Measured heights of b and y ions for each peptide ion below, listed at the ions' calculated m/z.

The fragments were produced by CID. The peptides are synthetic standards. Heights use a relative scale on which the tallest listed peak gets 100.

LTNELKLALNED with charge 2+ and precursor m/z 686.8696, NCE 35
215.139 4 b2
263.087 13 y2
329.182 5 b3
377.130 36 y3
442.266 3 b8^2+
458.225 21 b4
458.261 21 y8^2+
490.214 46 y4
555.830 12 b10^2+
561.251 22 y5
571.309 41 b5
579.804 13 y10^2+
620.351 95 b11^2+
630.328 20 y11^2+
674.336 22 y6
699.404 9 b6
802.430 45 y7
812.488 33 b7
883.525 96 b8
915.515 36 y8
996.609 100 b9
1044.557 9 y9
1110.652 34 b10
1158.600 23 y10
1239.694 1 b11
1259.648 3 y11

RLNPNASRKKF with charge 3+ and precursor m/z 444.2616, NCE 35
166.086 17 y1
241.148 3 b4^2+
270.192 7 b2
289.692 3 y4^2+
294.181 16 y2
298.169 5 b5^2+
333.688 12 b6^2+
368.727 13 y6^2+
377.204 1 b7^2+
384.235 100 b3
422.276 4 y3
425.748 6 y7^2+
455.254 10 b8^2+
474.275 18 y8^2+
481.288 2 b4
519.302 76 b9^2+
531.296 5 y9^2+
578.377 4 y4
583.349 65 b10^2+
587.838 4 y10^2+
595.331 14 b5
665.409 16 y5
666.368 10 b6
736.446 15 y6
753.400 1 b7
850.489 2 y7
909.501 1 b8
947.542 1 y8
1061.585 1 y9

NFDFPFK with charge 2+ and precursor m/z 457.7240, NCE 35
147.113 1 y1
262.119 32 b2
269.655 1 y4^2+
294.181 2 y2
327.168 1 y5^2+
377.146 4 b3
391.234 10 y3
400.703 6 y6^2+
524.214 3 b4
538.302 13 y4
621.267 1 b5
653.329 100 y5
768.335 2 b6
800.398 5 y6

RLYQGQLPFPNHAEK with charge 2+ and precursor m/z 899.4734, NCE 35
270.192 1 b2
276.155 1 y2
347.193 6 y3
430.243 1 b7^2+
433.256 3 b3
470.238 2 y8^2+
478.769 1 b8^2+
484.251 11 y4
552.303 1 b9^2+
561.314 5 b4
598.294 2 y5
618.336 3 b5
619.320 2 y11^2+
683.349 1 y12^2+
695.347 51 y6
726.381 36 b12^2+
746.394 19 b6
761.899 26 b13^2+
821.423 2 y14^2+
826.421 100 b14^2+
842.416 10 y7
859.478 89 b7
939.468 46 y8
956.531 6 b8
1052.552 10 y9
1103.600 92 b9
1180.611 1 y10
1200.652 5 b10
1237.632 4 y11
1314.695 22 b11
1365.691 1 y12
1451.754 9 b12
1522.791 2 b13
1528.754 1 y13
1641.838 1 y14
1651.834 1 b14

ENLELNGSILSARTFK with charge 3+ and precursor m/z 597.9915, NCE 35
244.093 6 b2
276.169 1 y4^2+
294.181 2 y2
355.203 3 y6^2+
357.177 2 b3
395.229 1 y3
411.745 1 y7^2+
468.287 19 y8^2+
486.219 1 b4
540.314 20 y10^2+
551.330 3 y4
597.336 1 y11^2+
622.367 2 y5
653.878 100 y12^2+
699.373 1 b13^2+
709.399 12 y6
713.346 1 b6
718.399 53 y13^2+
770.368 2 b7
774.941 12 y14^2+
822.483 8 y7
823.431 6 b15^2+
857.400 1 b8
935.567 5 y8
970.484 1 b9
1022.599 2 y9
1079.621 1 y10

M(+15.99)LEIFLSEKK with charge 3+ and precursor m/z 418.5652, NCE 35
138.108 7 y2^2+
147.113 8 y1
246.145 9 y4^2+
261.127 21 b2
275.208 22 y2
302.687 17 y5^2+
376.221 65 y6^2+
390.169 50 b3
404.250 28 y3
432.763 30 y7^2+
491.282 48 y4
497.284 100 y8^2+
503.253 12 b4
553.826 39 y9^2+
554.291 32 b9^2+
604.366 15 y5
650.322 26 b5
751.435 3 y6
763.406 2 b6
850.438 1 b7
979.480 1 b8

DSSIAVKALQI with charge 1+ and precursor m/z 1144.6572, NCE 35
373.245 1 y3
403.182 1 b4
444.282 1 y4
474.219 12 b5
572.377 28 y5
573.288 27 b6
671.445 13 y6
701.383 9 b7
742.482 13 y7
772.420 77 b8
855.566 3 y8
885.504 100 b9
942.598 5 y9
1013.563 78 b10
1029.630 85 y10

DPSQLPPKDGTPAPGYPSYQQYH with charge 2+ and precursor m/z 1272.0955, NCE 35
428.178 2 b4
447.199 2 y3
541.262 13 b5
575.257 2 y4
617.309 1 b12^2+
638.314 2 b6
704.320 1 y12^2+
735.367 1 b7
738.321 5 y5
783.355 1 y14^2+
811.396 1 b16^2+
825.353 3 y6
840.868 1 y15^2+
863.462 21 b8
903.439 1 b18^2+
922.405 80 y7
953.442 3 y17^2+
978.489 23 b9
984.971 3 b19^2+
1035.510 2 b10
1058.510 22 y19^2+
1085.469 13 y8
1136.558 20 b11
1142.490 4 y9
1166.056 62 y21^2+
1194.561 16 b22^2+
1233.611 2 b12
1239.543 100 y10
1304.648 18 b13
1310.580 3 y11
1401.701 1 b14
1407.633 55 y12
1458.722 2 b15
1508.680 7 y13
1565.702 46 y14
1621.786 27 b16
1680.729 9 y15
1718.838 1 b17
1805.870 1 b18
1808.824 2 y16
1905.877 6 y17
1968.934 3 b19

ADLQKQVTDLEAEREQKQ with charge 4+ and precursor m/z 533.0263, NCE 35
187.071 4 b2
230.129 1 y5^3+
273.144 1 y6^3+
275.171 1 y2
278.658 1 b5^2+
300.155 4 b3
339.837 1 y8^3+
342.687 5 b6^2+
344.690 1 y5^2+
377.532 2 y9^3+
392.222 9 b7^2+
403.230 1 y3
409.212 3 y6^2+
415.874 4 y10^3+
428.214 7 b4
442.745 14 b8^2+
444.730 12 y7^2+
449.556 20 y11^3+
482.579 21 y12^3+
500.259 15 b9^2+
509.252 33 y8^2+
525.265 4 y13^3+
556.309 6 b5
556.801 6 b10^2+
565.794 27 y9^2+
567.964 25 y14^3+
576.292 1 b15^3+
610.650 24 y15^3+
618.978 1 b16^3+
621.322 4 b11^2+
623.307 72 y10^2+
648.345 88 y16^3+
656.841 4 b12^2+
661.676 4 b17^3+
673.831 100 y11^2+
684.367 14 b6
686.687 23 y17^3+
688.374 1 y5
721.362 2 b13^2+
723.365 14 y12^2+
783.436 7 b7
787.394 2 y13^2+
799.413 1 b14^2+
817.416 1 y6
851.442 1 y14^2+
863.934 1 b15^2+
884.484 1 b8
888.453 1 y7
915.471 1 y15^2+
927.963 1 b16^2+
999.511 2 b9
1017.496 1 y8
1112.595 1 b10
1130.580 1 y9

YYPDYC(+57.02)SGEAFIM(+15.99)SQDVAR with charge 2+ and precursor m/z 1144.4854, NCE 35
327.134 1 b2
345.224 1 y3
424.187 1 b3
460.251 1 y4
539.214 1 b4
577.287 1 y10^2+
588.310 1 y5
641.808 1 y11^2+
670.319 1 y12^2+
675.342 6 y6
702.277 1 b5
793.851 1 y14^2+
822.377 9 y7
862.308 2 b6
875.382 2 y15^2+
935.461 8 y8
949.340 9 b7
981.422 100 y17^2+
1006.361 1 b8
1062.954 3 y18^2+
1082.530 9 y9
1135.404 2 b9
1153.567 4 y10
1206.441 2 b10
1282.610 2 y11
1339.631 4 y12
1353.509 3 b11
1426.663 5 y13
1466.593 4 b12
1586.694 5 y14
1613.629 1 b13
1700.661 1 b14
1749.757 2 y15
1828.719 1 b15
1864.784 1 y16
1943.746 1 b16
1961.837 1 y17

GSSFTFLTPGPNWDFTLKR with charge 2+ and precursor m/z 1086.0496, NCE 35
379.161 1 b4
416.298 1 y3
480.209 1 b5
517.346 2 y4
588.812 1 y9^2+
617.322 2 y10^2+
627.277 1 b6
664.414 10 y5
665.849 9 y11^2+
716.373 3 y12^2+
740.361 2 b7
779.441 6 y6
841.409 6 b8
846.449 3 y14^2+
896.973 2 y15^2+
938.462 1 b9
965.520 2 y7
970.507 2 y16^2+
995.483 1 b10
998.994 1 b18^2+
1014.023 1 y17^2+
1079.563 1 y8
1092.536 1 b11
1176.616 5 y9
1206.579 1 b12
1233.637 9 y10
1330.690 100 y11
1392.658 1 b13
1431.738 26 y12
1507.685 2 b14
1544.822 6 y13
1654.754 1 b15
1691.890 2 y14
1755.801 1 b16
1792.938 1 y15
1868.885 1 b17
1996.980 1 b18

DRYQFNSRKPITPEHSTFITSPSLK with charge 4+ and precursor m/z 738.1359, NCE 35
218.103 1 b3^2+
260.197 7 y2
266.160 1 y5^2+
272.135 3 b2
282.132 1 b4^2+
347.229 2 y3
356.505 1 b8^3+
373.226 2 y7^2+
399.204 1 b9^3+
435.199 2 b3
444.282 21 y4
446.761 3 y8^2+
449.570 1 y12^3+
456.204 8 b7^2+
469.249 4 b11^3+
497.284 2 y9^2+
502.932 2 b12^3+
515.603 2 y14^3+
531.314 19 y5
534.255 15 b8^2+
535.283 2 b13^3+
540.800 6 y10^2+
553.298 3 y15^3+
563.257 10 b4
578.297 8 b14^3+
585.649 25 y16^3+
598.302 8 b9^2+
609.330 50 y11^2+
628.347 16 y17^3+
632.361 57 y6
652.994 80 b16^3+
673.851 18 y12^2+
686.677 78 b17^3+
703.370 11 b11^2+
709.392 100 y19^3+
710.326 46 b5
722.378 29 y13^2+
745.445 55 y7
747.406 9 y20^3+
753.894 14 b12^2+
773.394 65 b19^3+
802.421 11 b13^2+
807.077 17 b20^3+
824.369 32 b6
829.443 6 y15^2+
836.087 17 b21^3+
866.942 70 b14^2+
868.438 20 b22^3+
877.970 12 y16^2+
892.514 66 y8
893.469 40 y23^3+
897.449 24 b23^3+
911.401 25 b7
935.144 39 b24^3+
935.471 39 b15^2+
942.017 14 y17^2+
945.503 3 y24^3+
978.987 5 b16^2+
993.562 67 y9
1020.068 5 y18^2+
1029.511 3 b17^2+
1063.584 5 y19^2+
1080.594 44 y10
1120.605 1 y20^2+
1159.587 2 b19^2+
1195.597 1 b9
1217.652 5 y11
1339.700 1 y23^2+
1345.670 1 b23^2+
1346.695 2 y12
1443.748 1 y13

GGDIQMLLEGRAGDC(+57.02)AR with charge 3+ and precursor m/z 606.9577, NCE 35
175.119 1 y1
230.077 5 b3
246.156 1 y2
261.110 1 y4^2+
325.140 1 y6^2+
343.161 10 b4
403.190 4 y7^2+
406.187 5 y3
431.701 18 y8^2+
471.220 8 b5
496.222 32 y9^2+
521.214 2 y4
552.764 33 y10^2+
578.235 9 y5
585.800 12 b11^2+
602.260 1 b6
609.306 1 y11^2+
621.319 4 b12^2+
649.272 11 y6
674.827 57 y12^2+
707.343 1 b14^2+
715.344 10 b7
738.856 100 y13^2+
795.398 10 y14^2+
805.373 1 y7
822.877 1 b16^2+
828.428 10 b8
852.911 5 y15^2+
862.395 1 y8
881.422 1 y16^2+
957.471 5 b9
991.437 1 y9
1014.492 1 b10
1104.521 1 y10
1170.594 1 b11

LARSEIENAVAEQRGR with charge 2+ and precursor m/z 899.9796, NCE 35
341.230 10 b3
388.242 2 y3
428.262 5 b4
443.746 1 y8^2+
457.241 3 b8^2+
492.759 2 b9^2+
500.768 5 y9^2+
516.300 31 y4
542.293 1 b10^2+
557.304 31 b5
565.289 1 y10^2+
577.812 1 b11^2+
621.831 3 y11^2+
642.333 3 b12^2+
645.343 3 y5
670.388 7 b6
686.352 2 y12^2+
706.362 1 b13^2+
716.380 3 y6
729.868 15 y13^2+
784.413 35 b14^2+
799.431 77 b7
807.919 11 y14^2+
812.924 80 b15^2+
815.448 3 y7
843.438 6 y15^2+
886.485 7 y8
913.474 17 b8
984.511 15 b9
1000.528 41 y9
1083.579 21 b10
1129.571 3 y10
1154.616 14 b11
1242.655 21 y11
1283.659 100 b12
1371.698 4 y12
1411.718 11 b13
1458.729 8 y13
1567.819 9 b14
1624.840 7 b15